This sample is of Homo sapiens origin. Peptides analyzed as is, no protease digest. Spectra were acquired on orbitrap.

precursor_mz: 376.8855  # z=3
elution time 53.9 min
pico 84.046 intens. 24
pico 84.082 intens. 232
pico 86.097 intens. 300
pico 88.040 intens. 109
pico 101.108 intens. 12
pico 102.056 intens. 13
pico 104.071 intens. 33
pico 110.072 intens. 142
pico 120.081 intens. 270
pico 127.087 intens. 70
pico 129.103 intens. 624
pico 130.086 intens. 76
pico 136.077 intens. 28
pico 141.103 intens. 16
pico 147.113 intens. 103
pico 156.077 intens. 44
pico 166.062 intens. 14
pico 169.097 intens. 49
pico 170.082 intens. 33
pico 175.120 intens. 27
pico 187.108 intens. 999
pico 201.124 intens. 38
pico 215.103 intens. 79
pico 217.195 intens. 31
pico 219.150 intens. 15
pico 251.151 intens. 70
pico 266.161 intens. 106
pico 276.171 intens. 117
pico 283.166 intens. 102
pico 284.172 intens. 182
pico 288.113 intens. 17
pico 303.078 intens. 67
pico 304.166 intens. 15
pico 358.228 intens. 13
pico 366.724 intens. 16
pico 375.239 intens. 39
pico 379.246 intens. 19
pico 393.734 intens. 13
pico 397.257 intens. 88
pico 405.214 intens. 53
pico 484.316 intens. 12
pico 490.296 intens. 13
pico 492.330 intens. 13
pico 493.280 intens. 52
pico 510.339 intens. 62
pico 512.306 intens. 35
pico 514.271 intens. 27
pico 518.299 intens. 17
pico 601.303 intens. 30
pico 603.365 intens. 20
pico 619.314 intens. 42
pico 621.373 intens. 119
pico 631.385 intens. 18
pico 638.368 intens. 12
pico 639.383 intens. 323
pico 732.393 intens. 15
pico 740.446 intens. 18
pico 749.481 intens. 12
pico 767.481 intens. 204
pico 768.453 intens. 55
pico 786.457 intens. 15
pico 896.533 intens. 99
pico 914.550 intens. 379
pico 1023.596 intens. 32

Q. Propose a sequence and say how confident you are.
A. DVFKEIIHK [0.99]

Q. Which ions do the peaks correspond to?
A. [(84.046, "Imm-E-H2O"), (84.082, "Imm-K-NH3"), (86.097, "Imm-L/I"), (88.040, "a1"), (101.108, "Imm-K"), (102.056, "Imm-E"), (110.072, "Imm-H"), (120.081, "Imm-F"), (129.103, "y1-H2O"), (130.086, "y1-NH3"), (147.113, "y1"), (187.108, "a2"), (215.103, "b2"), (251.151, "internal IH"), (266.161, "y2-H2O"), (276.171, "internal FK"), (284.172, "y2"), (375.239, "y6-H2O(2+)"), (379.246, "y3-H2O"), (397.257, "y3"), (405.214, "internal FKE"), (484.316, "internal KEII"), (492.330, "y4-H2O"), (493.280, "internal EIIH"), (510.339, "y4"), (518.299, "internal FKEI"), (601.303, "b5-H2O"), (619.314, "b5"), (621.373, "y5-H2O"), (639.383, "y5"), (732.393, "b6"), (767.481, "y6"), (896.533, "y7-H2O"), (914.550, "y7")]

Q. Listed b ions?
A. b2, b5 and b6.